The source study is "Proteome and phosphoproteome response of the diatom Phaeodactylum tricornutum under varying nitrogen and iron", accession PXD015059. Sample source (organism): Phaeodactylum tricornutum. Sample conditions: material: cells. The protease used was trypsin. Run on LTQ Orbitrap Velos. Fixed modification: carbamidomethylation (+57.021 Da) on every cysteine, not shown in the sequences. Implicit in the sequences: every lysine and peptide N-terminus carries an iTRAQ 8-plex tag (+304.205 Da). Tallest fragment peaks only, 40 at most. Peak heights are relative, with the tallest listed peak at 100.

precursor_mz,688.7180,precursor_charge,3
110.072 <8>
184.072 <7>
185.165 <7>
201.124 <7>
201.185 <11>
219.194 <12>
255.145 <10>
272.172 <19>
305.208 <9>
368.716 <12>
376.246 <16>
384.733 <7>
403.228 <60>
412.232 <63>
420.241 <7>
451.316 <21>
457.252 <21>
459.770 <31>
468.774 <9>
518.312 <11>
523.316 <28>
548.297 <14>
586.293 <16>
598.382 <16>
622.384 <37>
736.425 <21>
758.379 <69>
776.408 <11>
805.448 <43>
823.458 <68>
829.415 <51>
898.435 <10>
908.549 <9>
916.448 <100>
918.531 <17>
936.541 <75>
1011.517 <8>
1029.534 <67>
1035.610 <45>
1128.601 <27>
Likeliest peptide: AFVNSLVLSAATENAPR
Posterior probability: 0.99
Close rivals: nothing close
Chemical formula: C84[13C]7H150N25[15N]O28
Monoisotopic mass: 2063.1318 Da
Precursor error: +0.2 ppm
Share of listed intensity explained: 71%
Backbone bonds with an ion: 13 of 16
Source protein: Ketoreductase domain-containing protein (PTTT1_LOCUS12679, A0A8J9T1X4)
Taxon: Phaeodactylum tricornutum
Measured neutral mass: 2063.132 Da
Residues whose order the peaks leave open: A11-T12, N14-A15, P16-R17
Annotated peaks:
ion	m/z
internal SL	201.12
y2-NH3	255.15
y2	272.17
b1	376.25
y4	457.25
b2	523.32
y5	586.29
b3	622.38
b4	736.43
y7	758.38
b5-H2O	805.45
b5	823.46
y8	829.42
y9-H2O	898.44
a6	908.55
y9	916.45
b6-H2O	918.53
b6	936.54
y10-H2O	1011.52
y10	1029.53
b7	1035.61
y11	1128.60